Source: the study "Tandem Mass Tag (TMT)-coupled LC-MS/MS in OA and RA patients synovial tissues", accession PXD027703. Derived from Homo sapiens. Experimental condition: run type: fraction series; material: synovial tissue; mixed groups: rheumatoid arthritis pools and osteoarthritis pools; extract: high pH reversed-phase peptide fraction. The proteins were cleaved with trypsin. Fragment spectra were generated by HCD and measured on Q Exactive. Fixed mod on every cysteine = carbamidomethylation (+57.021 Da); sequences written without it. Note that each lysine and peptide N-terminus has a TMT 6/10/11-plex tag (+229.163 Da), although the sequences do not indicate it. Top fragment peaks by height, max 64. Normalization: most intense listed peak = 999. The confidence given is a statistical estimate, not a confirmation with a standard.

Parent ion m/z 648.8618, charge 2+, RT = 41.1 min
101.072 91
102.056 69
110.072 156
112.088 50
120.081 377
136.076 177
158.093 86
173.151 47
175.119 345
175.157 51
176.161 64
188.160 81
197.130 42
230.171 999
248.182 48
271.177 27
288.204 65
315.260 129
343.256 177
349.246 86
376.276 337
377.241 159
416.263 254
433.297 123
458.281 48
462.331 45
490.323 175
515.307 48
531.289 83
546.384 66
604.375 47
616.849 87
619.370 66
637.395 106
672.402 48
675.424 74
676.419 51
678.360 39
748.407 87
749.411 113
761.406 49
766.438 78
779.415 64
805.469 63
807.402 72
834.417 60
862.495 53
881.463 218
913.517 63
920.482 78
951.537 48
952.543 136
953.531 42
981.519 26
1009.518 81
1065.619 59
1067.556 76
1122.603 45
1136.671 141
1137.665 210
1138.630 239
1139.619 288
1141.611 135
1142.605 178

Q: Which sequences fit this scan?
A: FIFEDQIR
Estimated confidence: 0.99

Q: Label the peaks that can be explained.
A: {"101.07": "immonium Q", "102.06": "immonium E", "112.09": "immonium R-NH3", "120.08": "immonium F", "158.09": "y1-NH3", "175.12": "y1", "230.17": "intact tag", "271.18": "y2-NH3", "288.20": "y2", "349.25": "a1", "377.24": "b1", "416.26": "y3", "462.33": "a2", "490.32": "b2", "531.29": "y4", "637.40": "b3", "766.44": "b4", "807.40": "y6", "881.46": "b5", "920.48": "y7", "1009.52": "b6", "1122.60": "b7"}